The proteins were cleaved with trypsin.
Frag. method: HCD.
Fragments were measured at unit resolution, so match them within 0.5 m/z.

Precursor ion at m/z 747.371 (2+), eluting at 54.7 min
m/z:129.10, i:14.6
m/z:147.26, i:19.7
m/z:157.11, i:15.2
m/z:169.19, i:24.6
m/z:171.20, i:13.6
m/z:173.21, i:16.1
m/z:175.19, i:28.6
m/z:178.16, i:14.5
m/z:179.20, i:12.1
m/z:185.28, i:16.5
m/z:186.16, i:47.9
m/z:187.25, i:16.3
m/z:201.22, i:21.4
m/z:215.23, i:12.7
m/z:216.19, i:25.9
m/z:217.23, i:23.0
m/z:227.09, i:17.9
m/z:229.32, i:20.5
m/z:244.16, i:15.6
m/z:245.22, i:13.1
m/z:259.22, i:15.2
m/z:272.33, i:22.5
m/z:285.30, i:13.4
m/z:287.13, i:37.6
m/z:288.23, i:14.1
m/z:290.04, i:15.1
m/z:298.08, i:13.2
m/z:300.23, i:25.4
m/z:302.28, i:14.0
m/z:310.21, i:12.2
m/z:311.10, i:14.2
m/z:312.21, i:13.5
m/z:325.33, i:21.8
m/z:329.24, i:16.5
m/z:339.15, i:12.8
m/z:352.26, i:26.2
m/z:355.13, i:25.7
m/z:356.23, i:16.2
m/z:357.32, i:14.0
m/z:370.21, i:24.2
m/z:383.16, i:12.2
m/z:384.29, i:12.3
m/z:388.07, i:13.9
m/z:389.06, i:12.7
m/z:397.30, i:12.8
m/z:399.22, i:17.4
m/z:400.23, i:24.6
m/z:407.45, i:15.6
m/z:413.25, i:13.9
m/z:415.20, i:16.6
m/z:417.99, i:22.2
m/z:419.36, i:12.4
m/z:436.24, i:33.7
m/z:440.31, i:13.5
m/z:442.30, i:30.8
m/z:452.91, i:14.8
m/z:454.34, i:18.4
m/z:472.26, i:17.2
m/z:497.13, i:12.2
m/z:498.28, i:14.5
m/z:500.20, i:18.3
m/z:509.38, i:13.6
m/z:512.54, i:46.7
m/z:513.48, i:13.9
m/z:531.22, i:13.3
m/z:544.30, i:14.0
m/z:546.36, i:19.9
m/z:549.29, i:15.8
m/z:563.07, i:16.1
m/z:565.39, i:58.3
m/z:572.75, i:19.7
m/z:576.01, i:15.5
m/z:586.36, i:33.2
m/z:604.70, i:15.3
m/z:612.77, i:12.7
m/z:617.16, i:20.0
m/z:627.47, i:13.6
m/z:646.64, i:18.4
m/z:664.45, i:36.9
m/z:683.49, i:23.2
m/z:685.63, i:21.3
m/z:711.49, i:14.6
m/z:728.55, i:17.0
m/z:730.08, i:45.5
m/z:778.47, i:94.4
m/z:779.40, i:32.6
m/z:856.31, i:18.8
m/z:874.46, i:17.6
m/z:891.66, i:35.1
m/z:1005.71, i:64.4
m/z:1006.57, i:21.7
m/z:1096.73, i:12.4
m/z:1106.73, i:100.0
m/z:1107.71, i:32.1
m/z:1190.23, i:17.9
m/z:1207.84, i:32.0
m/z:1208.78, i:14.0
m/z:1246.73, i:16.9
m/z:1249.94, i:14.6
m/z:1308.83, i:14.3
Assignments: 175.19 [y1 +R], 436.24 [y3 +FN], 565.39 [y4 +E], 664.45 [y5 +V], 778.47 [y6 +N], 891.66 [y7 +L], 1005.71 [y8 +N], 1106.73 [y9 +T], 1207.84 [y10 +T], 1308.83 [y11 +T], 186.16 [b2 +AN], 287.13 [b3 +T], 157.11 [y1-H2O], 169.19 [b2-NH3], 370.21 [b4-H2O], 472.26 [b5-NH3], 586.36 [b6-NH3], 259.22 [a3], 779.40 [y6 iso1], 1006.57 [y8 iso1], 1107.71 [y9 iso1], 1208.78 [y10 iso1]
Interpretation: ANTTTNLNVEFNR 0.99
Mods: none
Molecular formula: C62H100N20O23
Calculated mass: 1492.7270 Da
Intensity explained: 37%
Cleavages seen: 10 of 12
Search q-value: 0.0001
Source protein: S-layer-like array-related protein (DR_1185, Q9RV45)
Organism: Deinococcus radiodurans